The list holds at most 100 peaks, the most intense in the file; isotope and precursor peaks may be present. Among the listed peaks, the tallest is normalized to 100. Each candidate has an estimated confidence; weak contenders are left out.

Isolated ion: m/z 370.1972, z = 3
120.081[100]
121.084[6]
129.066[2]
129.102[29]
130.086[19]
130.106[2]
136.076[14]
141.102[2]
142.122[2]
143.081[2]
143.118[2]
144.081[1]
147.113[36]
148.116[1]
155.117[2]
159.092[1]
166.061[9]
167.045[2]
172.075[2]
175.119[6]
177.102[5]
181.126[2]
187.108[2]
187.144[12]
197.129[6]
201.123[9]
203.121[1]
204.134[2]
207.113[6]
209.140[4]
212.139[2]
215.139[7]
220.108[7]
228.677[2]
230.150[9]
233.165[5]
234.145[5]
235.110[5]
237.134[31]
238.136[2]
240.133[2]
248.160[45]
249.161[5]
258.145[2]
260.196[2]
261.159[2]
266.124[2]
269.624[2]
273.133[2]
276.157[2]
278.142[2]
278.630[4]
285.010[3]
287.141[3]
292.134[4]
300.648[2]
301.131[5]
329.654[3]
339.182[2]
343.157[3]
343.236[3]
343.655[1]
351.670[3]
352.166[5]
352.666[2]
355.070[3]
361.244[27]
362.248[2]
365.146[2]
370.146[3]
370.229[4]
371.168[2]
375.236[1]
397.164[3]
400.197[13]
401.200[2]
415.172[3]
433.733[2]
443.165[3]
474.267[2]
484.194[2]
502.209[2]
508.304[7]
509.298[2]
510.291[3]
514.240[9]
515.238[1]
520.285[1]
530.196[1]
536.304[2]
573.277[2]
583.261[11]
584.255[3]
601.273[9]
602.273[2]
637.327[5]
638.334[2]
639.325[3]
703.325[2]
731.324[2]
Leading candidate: VHYNSFITK
Estimated confidence: confident
Other contenders: none
Monoisotopic mass: 1107.5713 Da
Mass error: -1.4 ppm
Precursor neutral mass: 1107.570 Da
Stretches of unproven order: V1-H2
Fragment ions:
147.113,y1 +K
248.160,y2 +T
361.244,y3 +I
181.126,y3^2+
237.134,b2 +VH
400.197,b3 +Y
514.240,b4 +N
601.273,b5 +S
129.102,y1-18
130.086,y1-17
230.150,y2-18
343.236,y3-18
583.261,b5-18
292.134,b5-18^2+
209.140,a2
573.277,a5
187.144,IT-28 internal
197.129,IT-18 internal
215.139,IT internal
233.165,FI-28 internal
261.159,FI internal
273.133,HY-28 internal
301.131,HY internal
365.146,YNS internal
415.172,HYN internal
120.081,Imm-F
136.076,Imm-Y
121.084,Imm-F M+1
130.106,y1-18 M+1
148.116,y1 M+1
238.136,b2 M+1
249.161,y2 M+1
362.248,y3 M+1
401.200,b3 M+1
602.273,b5 M+1

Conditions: The proteins were cleaved with trypsin. Acquisition details: instrument Q Exactive HF, fragmentation HCD.